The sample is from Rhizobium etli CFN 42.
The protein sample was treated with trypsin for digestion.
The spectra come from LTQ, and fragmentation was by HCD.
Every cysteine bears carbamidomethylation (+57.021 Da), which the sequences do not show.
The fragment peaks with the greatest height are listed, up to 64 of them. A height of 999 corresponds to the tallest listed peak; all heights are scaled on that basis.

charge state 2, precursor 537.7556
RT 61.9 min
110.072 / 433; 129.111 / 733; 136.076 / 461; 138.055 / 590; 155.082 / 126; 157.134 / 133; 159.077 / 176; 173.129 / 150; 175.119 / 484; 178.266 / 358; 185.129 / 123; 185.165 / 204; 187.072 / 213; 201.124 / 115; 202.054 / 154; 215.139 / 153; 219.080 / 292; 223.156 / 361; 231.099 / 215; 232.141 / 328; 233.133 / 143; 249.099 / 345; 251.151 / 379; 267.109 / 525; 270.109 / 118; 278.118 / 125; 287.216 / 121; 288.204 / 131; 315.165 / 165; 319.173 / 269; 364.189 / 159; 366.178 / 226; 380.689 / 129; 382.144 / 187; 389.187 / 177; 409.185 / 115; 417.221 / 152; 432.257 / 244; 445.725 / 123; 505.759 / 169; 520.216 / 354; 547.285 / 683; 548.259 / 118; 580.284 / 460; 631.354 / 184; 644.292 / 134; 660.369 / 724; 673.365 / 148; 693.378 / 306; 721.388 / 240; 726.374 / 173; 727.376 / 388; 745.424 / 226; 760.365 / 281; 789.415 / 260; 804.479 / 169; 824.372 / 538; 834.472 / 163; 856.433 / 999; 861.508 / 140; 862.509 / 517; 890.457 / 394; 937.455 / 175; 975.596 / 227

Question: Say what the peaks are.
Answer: 175.119 y1, 232.141 y2, 417.221 y4, 580.284 y5, 856.433 y7, 219.080 b2, 382.144 b3, 155.082 b2-CH4SO, 505.759 parent-CH4SO++, 136.076 immonium Y

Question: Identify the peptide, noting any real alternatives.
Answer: AM(ox)YLYQGGR
Est. probability: 0.99

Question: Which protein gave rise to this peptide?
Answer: Hypothetical conserved protein (RHE_CH00813, Q2KC12), residues 150 to 158.

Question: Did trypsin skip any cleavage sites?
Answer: It has none.